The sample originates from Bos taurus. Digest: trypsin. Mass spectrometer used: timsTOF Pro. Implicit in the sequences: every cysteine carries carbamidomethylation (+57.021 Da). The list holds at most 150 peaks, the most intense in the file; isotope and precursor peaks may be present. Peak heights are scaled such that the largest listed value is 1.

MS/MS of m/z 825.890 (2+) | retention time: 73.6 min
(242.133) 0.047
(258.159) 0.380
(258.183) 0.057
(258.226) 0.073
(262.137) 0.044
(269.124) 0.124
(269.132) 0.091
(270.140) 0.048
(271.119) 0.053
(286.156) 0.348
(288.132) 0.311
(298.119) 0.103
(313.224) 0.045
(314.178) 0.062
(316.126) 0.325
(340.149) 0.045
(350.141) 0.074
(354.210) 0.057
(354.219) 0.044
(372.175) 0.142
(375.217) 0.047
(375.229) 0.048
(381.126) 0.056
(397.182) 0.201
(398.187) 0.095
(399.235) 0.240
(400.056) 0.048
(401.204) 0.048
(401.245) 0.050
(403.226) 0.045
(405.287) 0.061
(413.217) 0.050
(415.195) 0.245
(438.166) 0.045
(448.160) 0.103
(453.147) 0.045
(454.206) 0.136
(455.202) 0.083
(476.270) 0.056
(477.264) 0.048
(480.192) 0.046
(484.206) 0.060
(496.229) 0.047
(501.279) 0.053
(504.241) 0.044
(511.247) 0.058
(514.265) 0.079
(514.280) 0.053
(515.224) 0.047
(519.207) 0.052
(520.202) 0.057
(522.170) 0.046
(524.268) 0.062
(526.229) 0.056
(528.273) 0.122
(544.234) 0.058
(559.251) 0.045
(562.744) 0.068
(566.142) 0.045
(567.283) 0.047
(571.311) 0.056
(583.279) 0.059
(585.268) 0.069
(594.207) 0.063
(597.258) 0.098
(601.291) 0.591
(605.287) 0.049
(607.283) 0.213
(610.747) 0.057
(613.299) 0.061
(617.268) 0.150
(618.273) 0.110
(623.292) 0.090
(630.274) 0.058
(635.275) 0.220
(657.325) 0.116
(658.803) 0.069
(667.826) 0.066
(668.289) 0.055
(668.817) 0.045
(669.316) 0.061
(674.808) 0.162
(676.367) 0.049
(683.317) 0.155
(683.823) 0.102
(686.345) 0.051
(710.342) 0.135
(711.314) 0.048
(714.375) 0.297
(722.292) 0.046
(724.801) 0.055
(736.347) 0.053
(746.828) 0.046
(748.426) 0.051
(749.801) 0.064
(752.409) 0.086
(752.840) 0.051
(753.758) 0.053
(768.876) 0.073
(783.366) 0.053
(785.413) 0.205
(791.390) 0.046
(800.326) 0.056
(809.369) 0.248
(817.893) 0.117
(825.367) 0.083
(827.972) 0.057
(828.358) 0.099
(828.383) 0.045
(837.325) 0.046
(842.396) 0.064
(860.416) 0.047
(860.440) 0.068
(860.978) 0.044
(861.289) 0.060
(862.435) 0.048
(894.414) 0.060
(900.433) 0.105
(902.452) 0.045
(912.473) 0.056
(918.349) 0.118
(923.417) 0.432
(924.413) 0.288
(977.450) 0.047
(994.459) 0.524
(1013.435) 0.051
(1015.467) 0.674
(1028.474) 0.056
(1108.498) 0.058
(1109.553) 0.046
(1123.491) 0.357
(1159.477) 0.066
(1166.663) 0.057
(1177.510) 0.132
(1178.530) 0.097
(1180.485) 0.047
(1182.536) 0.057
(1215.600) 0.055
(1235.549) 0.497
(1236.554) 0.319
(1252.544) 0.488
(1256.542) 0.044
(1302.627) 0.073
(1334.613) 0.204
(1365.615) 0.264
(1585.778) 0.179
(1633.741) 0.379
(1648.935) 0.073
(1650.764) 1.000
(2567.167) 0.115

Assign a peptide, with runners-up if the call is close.
WVIEEANWM(+15.99)TLDK
Match confidence: 99%

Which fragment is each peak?
258.159 a2
262.137 y2
286.156 b2
372.175 int. IEE
375.217 y3
399.235 b3
448.160 int. NWM(+15.99)
476.270 y4
528.273 b4
605.287 y5-H2O
623.292 y5
657.325 b5
674.808 y11-NH3^2
683.317 y11^2
683.823 y11^2 M+1
710.342 b6-H2O
809.369 y6
842.396 b7
923.417 y7
924.413 y7 M+1
977.450 y8-NH3
994.459 y8
1028.474 b8
1123.491 y9
1252.544 y10
1365.615 y11
1650.764 parent
Looks chimeric with: EWVGYDDAISFGYK, charge 2, m/z 825.37; its peaks: b2 316.126, b3 415.195, y4 514.265, y5 601.291, b5 635.275, y6 714.375, y7 785.413, y8 900.433, y9 1015.467, y10 1178.530, y11 1235.549, y12 1334.613